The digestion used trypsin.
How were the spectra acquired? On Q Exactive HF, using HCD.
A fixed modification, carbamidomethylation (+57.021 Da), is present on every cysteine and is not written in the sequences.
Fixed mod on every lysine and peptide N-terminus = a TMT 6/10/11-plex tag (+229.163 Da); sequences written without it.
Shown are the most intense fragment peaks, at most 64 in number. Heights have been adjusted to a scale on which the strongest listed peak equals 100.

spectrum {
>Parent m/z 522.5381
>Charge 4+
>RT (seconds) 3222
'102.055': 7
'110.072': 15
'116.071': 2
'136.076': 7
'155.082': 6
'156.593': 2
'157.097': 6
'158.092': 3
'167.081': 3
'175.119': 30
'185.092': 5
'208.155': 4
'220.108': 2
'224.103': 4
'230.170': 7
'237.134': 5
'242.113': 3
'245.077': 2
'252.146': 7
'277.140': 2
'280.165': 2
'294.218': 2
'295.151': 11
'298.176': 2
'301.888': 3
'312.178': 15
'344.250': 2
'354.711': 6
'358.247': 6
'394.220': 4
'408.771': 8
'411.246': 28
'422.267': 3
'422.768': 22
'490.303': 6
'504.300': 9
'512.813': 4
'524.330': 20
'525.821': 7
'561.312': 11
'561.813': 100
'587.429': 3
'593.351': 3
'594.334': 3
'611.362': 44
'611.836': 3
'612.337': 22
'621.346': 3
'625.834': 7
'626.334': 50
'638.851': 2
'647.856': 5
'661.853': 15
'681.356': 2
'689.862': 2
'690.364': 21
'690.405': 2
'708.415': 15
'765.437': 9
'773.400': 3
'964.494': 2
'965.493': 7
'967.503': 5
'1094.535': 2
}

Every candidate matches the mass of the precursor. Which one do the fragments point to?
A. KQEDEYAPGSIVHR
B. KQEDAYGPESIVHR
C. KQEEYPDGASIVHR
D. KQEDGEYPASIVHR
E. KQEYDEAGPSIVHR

KQEYDEAGPSIVHR, listed as E. Matched b and y ions: 13 for A, 11 for B, 10 for C, 10 for D and 18 for E.

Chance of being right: 99%
What each peak is: 102.055 imm. E; 110.072 imm. H; 136.076 imm. Y; 155.082 internal-GP; 156.593 y2(2+); 157.097 internal-PS-CO; 158.092 y1-NH3; 167.081 internal-PS-H2O; 175.119 y1; 185.092 internal-PS; 224.103 internal-GPS-H2O; 230.170 intact tag; 237.134 internal-VH; 242.113 internal-GPS; 245.077 internal-DE; 280.165 internal-PSI-H2O; 294.218 b1(2+); 295.151 y2-NH3; 298.176 internal-PSI; 312.178 y2; 354.711 y6(2+); 358.247 b2(2+); 394.220 y3-NH3; 411.246 y3; 422.768 b3(2+); 504.300 b4(2+); 524.330 y4; 561.813 b5(2+); 587.429 b1; 593.351 y5-H2O; 594.334 y5-NH3; 611.362 y5; 626.334 b6(2+); 661.853 b7(2+); 681.356 b8-H2O(2+); 690.364 b8(2+); 690.405 y6-H2O; 708.415 y6; 765.437 y7; 773.400 b10-H2O(2+)